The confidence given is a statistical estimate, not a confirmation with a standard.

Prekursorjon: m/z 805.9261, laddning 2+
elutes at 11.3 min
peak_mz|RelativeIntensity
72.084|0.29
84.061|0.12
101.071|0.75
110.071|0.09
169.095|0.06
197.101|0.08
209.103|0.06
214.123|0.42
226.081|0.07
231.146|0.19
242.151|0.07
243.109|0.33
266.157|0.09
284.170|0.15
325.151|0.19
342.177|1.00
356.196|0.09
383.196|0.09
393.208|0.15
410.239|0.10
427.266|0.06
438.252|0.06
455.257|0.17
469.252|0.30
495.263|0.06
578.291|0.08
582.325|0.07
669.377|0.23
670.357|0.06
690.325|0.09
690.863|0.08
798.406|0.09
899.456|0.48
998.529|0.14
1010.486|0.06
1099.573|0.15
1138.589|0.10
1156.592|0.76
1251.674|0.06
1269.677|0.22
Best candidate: VNQIGTVTESINAHK
Estimated confidence: 0.99
Calculated monoisotopic mass: 1609.8424 Da | Bond coverage: 11 of 14 | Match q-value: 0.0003 | Protein's organism: Apis mellifera | Neutral mass: 1609.838 Da | Residues whose order the peaks leave open: V1-N2, N12-A13, H14-K15
Annotation: b3 = 342.177; y11 = 1156.592; Imm-Q = 101.071; y8 = 899.456; b2 = 214.123; int NQ = 243.109; y4 = 469.252; Imm-V = 72.084; y6 = 669.377; y12 = 1269.677; b3-NH3 = 325.151; b4 = 455.257; y2 = 284.170; y10 = 1099.573; y9 = 998.529; y11-H2O = 1138.589; y7 = 798.406; int NQI = 356.196; Imm-H = 110.071; y2-H2O = 266.157; y13-NH3++ = 690.863; int QI = 242.151; y5 = 582.325; a4 = 427.266; int AH = 209.103; y12-H2O = 1251.674; b5-NH3 = 495.263

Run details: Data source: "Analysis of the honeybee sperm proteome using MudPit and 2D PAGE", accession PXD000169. Taxon: Apis mellifera. Experimental condition: material: sperm; time: adult male, 2-3 weeks after emergence; method: MudPIT, strong cation exchange then C18, Agilent QTOF. The proteins were cleaved with trypsin.